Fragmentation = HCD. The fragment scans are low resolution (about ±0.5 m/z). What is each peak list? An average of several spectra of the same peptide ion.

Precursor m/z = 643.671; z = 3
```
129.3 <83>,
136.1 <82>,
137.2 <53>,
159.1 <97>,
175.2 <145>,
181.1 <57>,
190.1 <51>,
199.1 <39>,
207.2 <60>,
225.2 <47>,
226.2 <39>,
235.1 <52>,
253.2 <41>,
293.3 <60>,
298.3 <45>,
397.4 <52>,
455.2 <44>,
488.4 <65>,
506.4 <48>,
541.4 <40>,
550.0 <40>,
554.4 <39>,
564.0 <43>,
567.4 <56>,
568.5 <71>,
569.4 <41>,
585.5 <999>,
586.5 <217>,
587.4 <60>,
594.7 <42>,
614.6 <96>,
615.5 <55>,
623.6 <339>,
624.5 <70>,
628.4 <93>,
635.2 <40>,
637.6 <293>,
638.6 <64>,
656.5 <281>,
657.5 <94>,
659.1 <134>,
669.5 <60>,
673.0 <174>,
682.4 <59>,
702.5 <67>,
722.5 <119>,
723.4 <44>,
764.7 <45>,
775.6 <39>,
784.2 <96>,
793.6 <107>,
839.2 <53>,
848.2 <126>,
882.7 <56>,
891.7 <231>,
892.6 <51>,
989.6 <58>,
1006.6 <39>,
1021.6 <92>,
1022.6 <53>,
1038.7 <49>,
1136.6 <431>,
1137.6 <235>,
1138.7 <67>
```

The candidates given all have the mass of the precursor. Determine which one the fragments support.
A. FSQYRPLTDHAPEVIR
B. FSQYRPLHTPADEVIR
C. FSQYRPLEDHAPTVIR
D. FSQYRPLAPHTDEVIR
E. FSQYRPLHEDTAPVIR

Chosen: C (FSQYRPLEDHAPTVIR).

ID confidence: high, 99%
Identified fragments: 136.1 is immonium Y, 175.2 is y1, 207.2 is a2, 235.1 is b2, 293.3 is y5^2, 397.4 is y7^2, 488.4 is y4, 585.5 is y5, 586.5 is y5 isotope, 628.4 is b10-H2O^2, 637.6 is b10^2, 656.5 is y6, 657.5 is y6 isotope, 673.0 is b11^2, 682.4 is b5, 702.5 is y12^2, 784.2 is y13^2, 793.6 is y7, 848.2 is y14^2, 891.7 is y15^2, 1021.6 is b8, 1022.6 is b8 isotope, 1136.6 is b9, 1137.6 is b9 isotope